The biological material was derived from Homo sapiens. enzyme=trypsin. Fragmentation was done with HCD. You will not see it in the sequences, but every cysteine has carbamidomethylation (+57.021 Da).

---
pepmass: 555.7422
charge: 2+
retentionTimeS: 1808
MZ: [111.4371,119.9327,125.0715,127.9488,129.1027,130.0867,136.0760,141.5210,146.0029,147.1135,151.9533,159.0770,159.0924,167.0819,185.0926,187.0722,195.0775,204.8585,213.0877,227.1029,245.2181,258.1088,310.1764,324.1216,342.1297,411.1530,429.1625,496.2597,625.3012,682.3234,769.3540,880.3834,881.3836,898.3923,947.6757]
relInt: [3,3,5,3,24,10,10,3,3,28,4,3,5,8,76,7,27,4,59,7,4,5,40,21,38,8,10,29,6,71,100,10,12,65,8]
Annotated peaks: 769.3540 is y6; 185.0926 is a2; 682.3234 is y5; 898.3923 is y7; 213.0877 is b2; 310.1764 is y2; 342.1297 is b3; 496.2597 is y3; 147.1135 is y1; 195.0775 is b2-H2O; 129.1027 is y1-H2O; 324.1216 is b3-H2O; 130.0867 is y1-NH3; 880.3834 is y7-H2O; 429.1625 is b4; 136.0760 is Imm-Y; 411.1530 is b4-H2O; 227.1029 is int(PQ(deam)); 187.0722 is int(GE); 625.3012 is y4; 159.0924 is Imm-W; 159.0770 is int(GE-CO)
Peptide matches:
- DPQ(deam)SGEWYK (99%)
Formula: C50H67N11O18; Mass error: +3.0 ppm; Order taken from the database: D1-P2